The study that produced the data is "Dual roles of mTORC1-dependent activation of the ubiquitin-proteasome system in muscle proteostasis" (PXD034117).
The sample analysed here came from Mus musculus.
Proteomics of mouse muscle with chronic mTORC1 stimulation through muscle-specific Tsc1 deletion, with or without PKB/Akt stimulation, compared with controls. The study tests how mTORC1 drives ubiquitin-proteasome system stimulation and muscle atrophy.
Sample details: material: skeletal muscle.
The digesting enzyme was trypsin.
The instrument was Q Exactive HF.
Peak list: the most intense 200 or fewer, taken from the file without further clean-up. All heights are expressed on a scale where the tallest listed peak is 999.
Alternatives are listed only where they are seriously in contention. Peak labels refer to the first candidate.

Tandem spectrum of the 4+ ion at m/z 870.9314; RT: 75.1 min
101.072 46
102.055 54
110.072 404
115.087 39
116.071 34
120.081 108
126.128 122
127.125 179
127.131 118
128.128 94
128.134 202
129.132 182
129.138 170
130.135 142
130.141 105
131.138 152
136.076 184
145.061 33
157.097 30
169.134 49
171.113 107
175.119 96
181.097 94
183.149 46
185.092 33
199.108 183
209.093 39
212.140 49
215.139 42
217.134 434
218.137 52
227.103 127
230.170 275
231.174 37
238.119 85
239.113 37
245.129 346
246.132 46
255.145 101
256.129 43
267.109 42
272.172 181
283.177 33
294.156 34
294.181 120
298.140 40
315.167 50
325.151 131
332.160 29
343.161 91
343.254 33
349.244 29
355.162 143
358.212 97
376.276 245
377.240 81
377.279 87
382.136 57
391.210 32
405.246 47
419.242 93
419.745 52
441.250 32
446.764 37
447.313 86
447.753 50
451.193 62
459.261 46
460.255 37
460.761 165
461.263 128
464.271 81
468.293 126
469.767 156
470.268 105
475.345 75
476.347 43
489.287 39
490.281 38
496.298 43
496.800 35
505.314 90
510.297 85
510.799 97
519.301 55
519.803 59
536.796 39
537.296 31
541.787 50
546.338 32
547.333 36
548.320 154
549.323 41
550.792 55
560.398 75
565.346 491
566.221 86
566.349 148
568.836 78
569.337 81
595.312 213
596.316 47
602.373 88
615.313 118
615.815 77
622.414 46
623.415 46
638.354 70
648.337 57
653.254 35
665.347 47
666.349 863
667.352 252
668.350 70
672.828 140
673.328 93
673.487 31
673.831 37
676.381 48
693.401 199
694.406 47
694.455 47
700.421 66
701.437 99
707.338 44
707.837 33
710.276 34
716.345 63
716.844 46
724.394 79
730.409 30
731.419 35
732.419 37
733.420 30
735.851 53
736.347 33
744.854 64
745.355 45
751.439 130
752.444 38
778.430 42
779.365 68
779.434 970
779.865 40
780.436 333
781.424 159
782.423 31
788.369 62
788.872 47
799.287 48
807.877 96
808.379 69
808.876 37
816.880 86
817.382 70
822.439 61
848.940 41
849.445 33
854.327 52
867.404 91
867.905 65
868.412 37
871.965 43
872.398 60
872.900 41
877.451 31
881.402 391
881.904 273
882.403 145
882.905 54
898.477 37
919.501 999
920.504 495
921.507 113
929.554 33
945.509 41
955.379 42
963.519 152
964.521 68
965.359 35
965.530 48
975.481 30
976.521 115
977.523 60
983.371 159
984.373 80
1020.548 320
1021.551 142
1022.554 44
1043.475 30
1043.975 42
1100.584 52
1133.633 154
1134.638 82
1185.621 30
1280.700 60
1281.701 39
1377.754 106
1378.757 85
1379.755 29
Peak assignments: 175.119 (y1+ +R), 272.172 (y2+ +P), 468.293 (y4+ +PV), 565.346 (y5+ +P), 283.177 (y5++), 693.401 (y6+ +Q), 919.501 (y8+ +PE), 460.255 (y8++), 1020.548 (y9+ +T), 1133.633 (y10+ +L), 1280.700 (y11+ +F), 1377.754 (y12+ +P), 377.240 (b1+ +[TMT6plex]-F), 464.271 (b2+ +S), 595.312 (b3+ +M), 666.349 (b4+ +A), 779.434 (b5+ +I), 963.519 (b7+ +PS), 1100.584 (b8+ +H), 550.792 (b8++), 615.313 (b9++ +E), 672.828 (b10++ +D), 716.345 (b11++ +S), 744.854 (b12++ +G), 788.369 (b13++ +S), 816.880 (b14++ +G), 881.402 (b15++ +E), 255.145 (y2-NH3+), 548.320 (y5-NH3+), 676.381 (y6-NH3+), 648.337 (b4-H2O+), 945.509 (b7-H2O+), 541.787 (b8-H2O++), 707.338 (b11-H2O++), 735.851 (b12-H2O++), 779.365 (b13-H2O++), 807.877 (b14-H2O++), 1043.475 (b19-H2O++), 349.244 (a1+), 638.354 (a4+), 751.439 (a5+), 145.061 (internal SG), 157.097 (internal PS-CO), 171.113 (internal PT-CO), 181.097 (internal PT-H2O), 185.092 (internal PS), 199.108 (internal PT), 209.093 (internal EP-H2O), 215.139 (internal LT), 217.134 (internal PF-CO), 227.103 (internal EP), 238.119 (internal PTG-H2O), 239.113 (internal HE-CO), 245.129 (internal PF), 256.129 (internal PTG), 267.109 (internal HE), 294.181 (internal PPV), 332.160 (internal SPF), 343.161 (internal PTGS), 355.162 (internal PEQ), 358.212 (internal PFL), 382.136 (internal HED), 451.193 (internal PSHE), 459.261 (internal PFLT), 566.221 (internal PSHED), 653.254 (internal PSHEDS), 101.072 (Imm-Q), 102.055 (Imm-E), 110.072 (Imm-H), 120.081 (Imm-F), 230.170 (cleaved tag), 126.128 (reporter ion), 127.125 (reporter ion), 127.131 (reporter ion), 128.128 (reporter ion), 128.134 (reporter ion), 129.132 (reporter ion), 129.138 (reporter ion), 130.135 (reporter ion), 130.141 (reporter ion), 131.138 (reporter ion), 218.137 (internal PF-CO M+1), 231.174 (cleaved tag M+1), 246.132 (internal PF M+1), 549.323 (y5-NH3+ M+1), 566.349 (y5+ M+1), 596.316 (b3+ M+1), 615.815 (b9++ M+1), 667.352 (b4+ M+1), 668.350 (b4+ M+2), 673.328 (b10++ M+1), 673.831 (b10++ M+2), 694.406 (y6+ M+1), 707.837 (b11-H2O++ M+1), 716.844 (b11++ M+1), 736.347 (b12-H2O++ M+1), 745.355 (b12++ M+1), 752.444 (a5+ M+1), 779.865 (b13-H2O++ M+1), 780.436 (b5+ M+1), 788.872 (b13++ M+1), 808.379 (b14-H2O++ M+1), 808.876 (b14-H2O++ M+2), 817.382 (b14++ M+1), 881.904 (b15++ M+1), 882.403 (b15++ M+2), 882.905 (b15++ M+3), 920.504 (y8+ M+1), 921.507 (y8+ M+2), 964.521 (b7+ M+1), 965.530 (b7+ M+2), 1021.551 (y9+ M+1), 1022.554 (y9+ M+2), 1043.975 (b19-H2O++ M+1), 1134.638 (y10+ M+1), 1281.701 (y11+ M+1), 1378.757 (y12+ M+1), 1379.755 (y12+ M+2)
Peptide: [TMT6plex]-FSMAIPSHEDSGSGEPTGSPFLTPEQPPVPR (prob. 0.99)
Modifications: a TMT 6/10/11-plex tag on the N-terminus
Calculated monoisotopic mass: 3479.6870 Da
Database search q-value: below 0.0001
Protein: PGC-1 and ERR-induced regulator in muscle protein 1 (Perm1, Q149B8)
Species: Mus musculus
Precursor neutral mass: 3479.696 Da
Order not shown by the fragments: P6-S7, P16-S19, P24-E25, P28-V29